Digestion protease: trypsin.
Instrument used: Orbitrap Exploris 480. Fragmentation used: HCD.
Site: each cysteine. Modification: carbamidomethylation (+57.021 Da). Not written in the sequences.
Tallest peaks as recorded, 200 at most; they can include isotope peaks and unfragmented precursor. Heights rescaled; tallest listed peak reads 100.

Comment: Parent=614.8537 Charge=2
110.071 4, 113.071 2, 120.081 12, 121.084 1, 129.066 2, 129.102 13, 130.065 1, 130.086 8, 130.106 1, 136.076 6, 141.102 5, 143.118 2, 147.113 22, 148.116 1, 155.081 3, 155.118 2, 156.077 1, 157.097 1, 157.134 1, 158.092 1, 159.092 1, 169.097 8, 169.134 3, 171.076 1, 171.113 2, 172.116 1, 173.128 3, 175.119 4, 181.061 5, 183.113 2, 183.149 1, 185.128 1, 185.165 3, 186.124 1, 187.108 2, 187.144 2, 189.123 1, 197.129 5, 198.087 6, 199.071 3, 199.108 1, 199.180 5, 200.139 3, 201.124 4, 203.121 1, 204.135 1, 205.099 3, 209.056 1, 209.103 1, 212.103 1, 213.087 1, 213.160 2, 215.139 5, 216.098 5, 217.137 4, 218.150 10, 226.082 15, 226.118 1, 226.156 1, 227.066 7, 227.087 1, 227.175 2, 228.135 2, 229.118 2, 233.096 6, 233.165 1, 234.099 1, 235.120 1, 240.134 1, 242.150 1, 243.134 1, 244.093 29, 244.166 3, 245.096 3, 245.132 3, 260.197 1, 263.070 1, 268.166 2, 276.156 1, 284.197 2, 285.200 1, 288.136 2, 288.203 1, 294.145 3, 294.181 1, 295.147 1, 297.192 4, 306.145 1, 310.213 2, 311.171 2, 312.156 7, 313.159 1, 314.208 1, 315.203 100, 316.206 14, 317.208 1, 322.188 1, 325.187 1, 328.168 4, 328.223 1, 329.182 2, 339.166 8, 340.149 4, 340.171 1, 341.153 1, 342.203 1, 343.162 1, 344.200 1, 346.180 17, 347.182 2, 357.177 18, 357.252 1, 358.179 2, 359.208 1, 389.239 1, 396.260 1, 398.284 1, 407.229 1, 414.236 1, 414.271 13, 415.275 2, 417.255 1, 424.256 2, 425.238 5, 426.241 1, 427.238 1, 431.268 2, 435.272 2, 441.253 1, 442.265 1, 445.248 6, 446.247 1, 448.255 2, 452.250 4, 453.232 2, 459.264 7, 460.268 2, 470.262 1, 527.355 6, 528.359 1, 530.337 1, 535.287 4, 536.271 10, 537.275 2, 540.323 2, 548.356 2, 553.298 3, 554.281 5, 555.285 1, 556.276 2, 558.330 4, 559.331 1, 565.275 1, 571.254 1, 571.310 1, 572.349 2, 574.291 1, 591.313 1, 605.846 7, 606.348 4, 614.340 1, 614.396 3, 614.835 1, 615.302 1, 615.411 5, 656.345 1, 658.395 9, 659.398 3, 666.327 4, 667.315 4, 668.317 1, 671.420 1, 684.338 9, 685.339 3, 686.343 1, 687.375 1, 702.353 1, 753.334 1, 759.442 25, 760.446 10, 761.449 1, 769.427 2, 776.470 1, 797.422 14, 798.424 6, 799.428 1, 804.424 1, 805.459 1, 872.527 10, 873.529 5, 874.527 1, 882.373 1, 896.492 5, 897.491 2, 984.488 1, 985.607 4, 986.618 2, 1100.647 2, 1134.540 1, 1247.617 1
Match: QDIITMLVPAK
Chance of being right: 0.99
Next best: none
Molecular formula: C55H97N13O16S | Error: +2.6 ppm | Backbone bonds with an ion: 10 of 10 | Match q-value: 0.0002
Matched peaks:
147.113 → y1
218.150 → y2
315.203 → y3
414.271 → y4
527.355 → y5
658.395 → y6
759.442 → y7
872.527 → y8
985.607 → y9
1100.647 → y10
244.093 → b2
357.177 → b3
470.262 → b4
571.310 → b5
702.353 → b6
129.102 → y1-18
130.086 → y1-17
200.139 → y2-18
201.124 → y2-17
297.192 → y3-18
396.260 → y4-18
226.082 → b2-18
227.066 → b2-17
339.166 → b3-18
340.149 → b3-17
452.250 → b4-18
453.232 → b4-17
553.298 → b5-18
554.281 → b5-17
684.338 → b6-18
797.422 → b7-18
896.492 → b8-18
216.098 → a2
329.182 → a3
442.265 → a4
605.846 → p-18^2
141.102 → PA-28 internal
169.097 → PA internal
169.134 → VP-28 internal
185.165 → LV-28 internal
187.144 → IT-28 internal
197.129 → VP internal
199.180 → II-28 internal
205.099 → TM-28 internal
213.160 → LV internal
215.139 → IT internal
217.137 → ML-28 internal
227.175 → II internal
229.118 → DI internal
233.096 → TM internal
245.132 → ML internal
268.166 → VPA internal
310.213 → LVP internal
328.168 → ITM-18 internal
328.223 → IIT internal
342.203 → DII internal
344.200 → MLV internal
346.180 → ITM internal
441.253 → MLVP internal
445.248 → TMLV internal
459.264 → IITM internal
130.106 → y1-18 isotope
148.116 → y1 isotope
234.099 → TM internal isotope
245.096 → b2 isotope
316.206 → y3 isotope
317.208 → y3 2nd isotope
340.171 → b3-18 isotope
341.153 → b3-17 isotope
347.182 → ITM internal isotope
358.179 → b3 isotope
415.275 → y4 isotope
446.247 → TMLV internal isotope
460.268 → IITM internal isotope
528.359 → y5 isotope
555.285 → b5-17 isotope
606.348 → p-18^2 isotope
659.398 → y6 isotope
685.339 → b6-18 isotope
686.343 → b6-18 2nd isotope
760.446 → y7 isotope
761.449 → y7 2nd isotope
798.424 → b7-18 isotope
799.428 → b7-18 2nd isotope
873.529 → y8 isotope
874.527 → y8 2nd isotope
897.491 → b8-18 isotope
986.618 → y9 isotope
Probable co-eluting peptide: HAILIIDM[Oxidation]LNDFANPK, charge 3, m/z 614.33; its peaks: b2 209.103, y2 244.166, b3 322.188, b4 435.272, b5 548.356, b7 776.470